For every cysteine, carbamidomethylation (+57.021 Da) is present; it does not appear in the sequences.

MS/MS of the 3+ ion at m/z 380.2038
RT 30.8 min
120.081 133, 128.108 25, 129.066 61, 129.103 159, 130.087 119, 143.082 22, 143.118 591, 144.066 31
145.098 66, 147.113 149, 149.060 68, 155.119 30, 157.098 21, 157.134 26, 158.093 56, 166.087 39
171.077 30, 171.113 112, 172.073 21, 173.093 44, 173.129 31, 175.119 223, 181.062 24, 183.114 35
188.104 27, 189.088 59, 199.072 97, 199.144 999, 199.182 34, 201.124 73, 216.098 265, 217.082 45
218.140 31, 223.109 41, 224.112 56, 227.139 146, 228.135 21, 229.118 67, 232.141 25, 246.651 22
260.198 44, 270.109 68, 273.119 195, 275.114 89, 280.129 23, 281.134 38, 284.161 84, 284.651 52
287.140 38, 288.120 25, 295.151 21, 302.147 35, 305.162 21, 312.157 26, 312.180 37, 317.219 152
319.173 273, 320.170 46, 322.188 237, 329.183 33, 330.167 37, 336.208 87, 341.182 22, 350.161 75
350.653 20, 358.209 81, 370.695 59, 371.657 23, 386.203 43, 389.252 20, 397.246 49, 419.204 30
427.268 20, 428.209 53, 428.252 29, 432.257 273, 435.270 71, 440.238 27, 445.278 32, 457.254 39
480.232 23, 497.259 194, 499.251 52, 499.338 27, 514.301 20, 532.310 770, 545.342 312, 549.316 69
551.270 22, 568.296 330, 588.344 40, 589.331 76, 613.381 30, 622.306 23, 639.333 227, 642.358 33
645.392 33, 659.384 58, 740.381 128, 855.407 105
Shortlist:
* GLIDTAAGQHR, 99%
Modified residues: none
Chemical formula: C47H79N17O16
Calculated monoisotopic mass: 1137.5891 Da
Cleavages seen: 9 of 10
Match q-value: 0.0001
Protein: Uncharacterized protein (CHLRE_04g217933v5, A0A2K3DTG8)
Location: 137-147
Protein's organism: Chlamydomonas reinhardtii
Precursor neutral mass: 1137.590 Da
Order taken from the database: G1-L2
What each peak is:
* 143.118 = a2
* 158.093 = y1-NH3
* 171.113 = b2
* 175.119 = y1
* 270.109 = internal DTA-H2O
* 284.651 = y5++
* 288.120 = internal DTA
* 295.151 = y2-NH3
* 312.157 = internal IDT-H2O
* 312.180 = y2
* 320.170 = y6++
* 330.167 = internal IDT
* 370.695 = y7++
* 419.204 = y8-H2O++
* 428.209 = y8++
* 440.238 = y3
* 480.232 = y4-NH3
* 497.259 = y4
* 551.270 = y5-NH3
* 568.296 = y5
* 622.306 = y6-NH3
* 639.333 = y6
* 740.381 = y7
* 855.407 = y8

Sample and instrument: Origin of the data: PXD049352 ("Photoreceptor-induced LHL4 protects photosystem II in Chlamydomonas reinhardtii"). Organism of origin: Chlamydomonas reinhardtii. Protease: trypsin. What were the spectra measured on? Orbitrap Exploris 480.